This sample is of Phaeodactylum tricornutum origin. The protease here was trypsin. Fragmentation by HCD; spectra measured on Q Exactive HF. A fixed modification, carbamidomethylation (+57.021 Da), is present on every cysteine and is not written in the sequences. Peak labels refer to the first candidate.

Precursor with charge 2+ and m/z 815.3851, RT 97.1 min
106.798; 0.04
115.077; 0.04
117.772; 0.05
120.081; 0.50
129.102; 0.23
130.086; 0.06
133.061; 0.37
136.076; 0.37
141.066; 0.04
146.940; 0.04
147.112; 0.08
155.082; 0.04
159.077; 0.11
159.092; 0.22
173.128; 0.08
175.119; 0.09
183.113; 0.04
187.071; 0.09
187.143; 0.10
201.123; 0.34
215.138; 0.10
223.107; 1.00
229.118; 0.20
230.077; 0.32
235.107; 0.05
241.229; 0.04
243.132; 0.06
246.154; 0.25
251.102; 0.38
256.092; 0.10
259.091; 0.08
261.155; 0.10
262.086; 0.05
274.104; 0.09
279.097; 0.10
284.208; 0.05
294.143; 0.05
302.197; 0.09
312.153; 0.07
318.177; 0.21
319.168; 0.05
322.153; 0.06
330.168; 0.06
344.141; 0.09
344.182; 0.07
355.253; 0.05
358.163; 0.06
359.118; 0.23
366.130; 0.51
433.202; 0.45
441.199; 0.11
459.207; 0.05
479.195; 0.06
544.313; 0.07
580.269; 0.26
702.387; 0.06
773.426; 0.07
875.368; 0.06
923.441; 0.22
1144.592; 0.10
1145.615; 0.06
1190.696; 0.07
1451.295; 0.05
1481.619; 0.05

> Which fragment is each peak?
y1 147.112; y2 261.155; y3 318.177; y4 433.202; y5 580.269; y8 923.441; b2 251.102; b3 366.130; y1-H2O 129.102; y1-NH3 130.086; a2 223.107; int IT-CO 187.143; int DL-CO 201.123; int IT 215.138; int DL 229.118; int EI 243.132; int YD 279.097; int ITE 344.182; int DITE 459.207; imm. F 120.081; imm. Y 136.076

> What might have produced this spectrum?
1) SYDLDITEIFDGNK | 0.99

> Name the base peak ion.
Assignment for m/z 223.107: a2, i.e. the first 2 residues (SY), charge 1+, minus CO.

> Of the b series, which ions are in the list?
b2 and b3.

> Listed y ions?
y1, y2, y3, y4, y5 and y8.

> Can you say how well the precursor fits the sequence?
Taking 815.3858 as the calculated m/z, the error equals -0.8 ppm.